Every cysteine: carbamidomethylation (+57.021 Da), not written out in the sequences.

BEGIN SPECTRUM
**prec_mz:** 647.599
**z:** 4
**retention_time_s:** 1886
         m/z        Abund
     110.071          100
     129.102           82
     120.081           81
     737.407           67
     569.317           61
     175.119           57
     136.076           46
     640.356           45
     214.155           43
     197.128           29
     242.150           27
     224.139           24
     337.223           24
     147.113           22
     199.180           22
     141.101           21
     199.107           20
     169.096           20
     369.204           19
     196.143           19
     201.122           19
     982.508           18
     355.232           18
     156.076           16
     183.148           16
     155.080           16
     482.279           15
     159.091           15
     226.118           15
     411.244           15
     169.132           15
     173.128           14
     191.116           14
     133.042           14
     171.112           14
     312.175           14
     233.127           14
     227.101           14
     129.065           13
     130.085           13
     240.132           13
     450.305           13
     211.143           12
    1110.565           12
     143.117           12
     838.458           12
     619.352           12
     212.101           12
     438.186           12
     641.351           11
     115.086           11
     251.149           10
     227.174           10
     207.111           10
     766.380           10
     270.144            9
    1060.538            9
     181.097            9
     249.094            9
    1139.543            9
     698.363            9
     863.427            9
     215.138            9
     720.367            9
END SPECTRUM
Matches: {"QLILPTDKGVQHFQGSTPASAVHR": "99%"}
Modified residues: none; Formula: C114H183N35O34; Calculated monoisotopic mass: 2586.3667 Da; Measured neutral mass: 2586.367 Da; Order not fixed by the main ion series: Q1-L2, P5-F13, G15-S16
Matched peaks: {"110.071": "H immonium", "120.081": "F immonium", "141.101": "internal-PA-CO", "143.117": "internal-AV-CO", "169.096": "internal-PA", "171.112": "internal-AV", "175.119": "y1", "181.097": "internal-PT-H2O", "183.148": "internal-LP-CO", "199.107": "internal-PT", "199.180": "internal-LI-CO", "211.143": "internal-LP", "214.155": "a2", "224.139": "b2-H2O", "227.174": "internal-LI", "233.127": "y4-NH3(2+)", "242.150": "b2", "270.144": "internal-TPA", "312.175": "y2", "337.223": "b3-H2O", "355.232": "b3", "369.204": "y7(2+)", "411.244": "y3", "450.305": "b4-H2O", "482.279": "y4", "569.317": "y5", "640.356": "y6", "720.367": "y7-NH3", "737.407": "y7", "838.458": "y8", "982.508": "y10", "1060.538": "y20(2+)", "1110.565": "y11"}

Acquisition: The fragments were produced by HCD. The peptides are synthetic standards.